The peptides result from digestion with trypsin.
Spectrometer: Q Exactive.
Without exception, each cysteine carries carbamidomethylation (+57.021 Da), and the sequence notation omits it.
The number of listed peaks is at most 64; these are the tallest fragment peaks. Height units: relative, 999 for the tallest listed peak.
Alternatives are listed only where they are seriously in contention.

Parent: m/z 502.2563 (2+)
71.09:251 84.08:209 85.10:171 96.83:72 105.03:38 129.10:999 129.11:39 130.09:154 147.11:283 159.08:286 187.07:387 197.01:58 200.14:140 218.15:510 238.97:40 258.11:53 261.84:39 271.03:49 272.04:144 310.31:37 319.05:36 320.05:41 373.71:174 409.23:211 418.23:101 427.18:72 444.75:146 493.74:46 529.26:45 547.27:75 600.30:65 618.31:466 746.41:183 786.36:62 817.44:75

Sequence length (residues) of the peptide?
The peptide is 10 residues long.

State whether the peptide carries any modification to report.
No modifications to list.

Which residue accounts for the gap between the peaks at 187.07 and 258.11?
Difference 71.04, in line with alanine (A) (residue mass 71.04).

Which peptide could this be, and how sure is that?
DAAKAEAEAK
Confidence: secure, 99%

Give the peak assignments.
immonium K-NH3 (84.08), y1-H2O (129.10), y1-NH3 (130.09), y1 (147.11), a2 (159.08), b2 (187.07), y2-H2O (200.14), y2 (218.15), b3 (258.11), y7++ (373.71), y8++ (409.23), y4 (418.23), y9++ (444.75), precursor-NH3++ (493.74), y5-H2O (529.26), y5 (547.27), y6-H2O (600.30), y6 (618.31), y7 (746.41), b8 (786.36), y8 (817.44)

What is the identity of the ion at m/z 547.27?
mz=547.27; ion=y5; description=the last 5 residues (EAEAK), charge 1+

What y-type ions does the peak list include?
y1, y2, y4, y5, y6, y7, y8 and y9.